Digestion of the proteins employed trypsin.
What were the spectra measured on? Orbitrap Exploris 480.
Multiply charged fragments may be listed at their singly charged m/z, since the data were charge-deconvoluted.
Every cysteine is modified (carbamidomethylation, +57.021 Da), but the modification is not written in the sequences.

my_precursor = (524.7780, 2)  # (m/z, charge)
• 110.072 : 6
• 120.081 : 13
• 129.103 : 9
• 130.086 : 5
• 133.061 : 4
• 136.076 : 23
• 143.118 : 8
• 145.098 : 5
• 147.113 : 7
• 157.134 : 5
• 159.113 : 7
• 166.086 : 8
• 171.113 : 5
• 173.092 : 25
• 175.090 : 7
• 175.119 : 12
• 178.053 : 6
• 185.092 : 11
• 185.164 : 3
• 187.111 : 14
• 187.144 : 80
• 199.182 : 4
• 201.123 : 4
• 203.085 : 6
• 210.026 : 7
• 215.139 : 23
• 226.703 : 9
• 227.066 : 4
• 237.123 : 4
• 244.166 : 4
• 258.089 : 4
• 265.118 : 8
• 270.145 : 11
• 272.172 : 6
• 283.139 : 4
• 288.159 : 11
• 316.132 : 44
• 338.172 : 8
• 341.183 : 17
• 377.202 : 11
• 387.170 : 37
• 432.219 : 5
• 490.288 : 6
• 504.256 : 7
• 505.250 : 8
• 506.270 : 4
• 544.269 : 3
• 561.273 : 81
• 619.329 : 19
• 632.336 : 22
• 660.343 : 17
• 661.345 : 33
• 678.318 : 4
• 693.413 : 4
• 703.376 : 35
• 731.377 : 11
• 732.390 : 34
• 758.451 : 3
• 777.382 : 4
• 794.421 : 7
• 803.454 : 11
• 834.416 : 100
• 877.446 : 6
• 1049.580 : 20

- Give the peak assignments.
  175.119 = y1 +R, 432.219 = y3 +QE, 632.336 = y5 +SI, 703.376 = y6 +A, 834.416 = y7 +M, 215.139 = b2 +TI, 504.256 = b5 +MAS, 187.144 = a2

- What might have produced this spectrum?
  * TIMASIQER, probability 0.99

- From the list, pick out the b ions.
  b2 and b5.

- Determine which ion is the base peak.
  Identity of m/z 834.416: y7 - the last 7 residues (MASIQER), charge 1+.

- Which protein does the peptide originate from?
  Palmitoyltransferase ZDHHC8 (ZDHHC8, Q9ULC8), residues 547 to 555.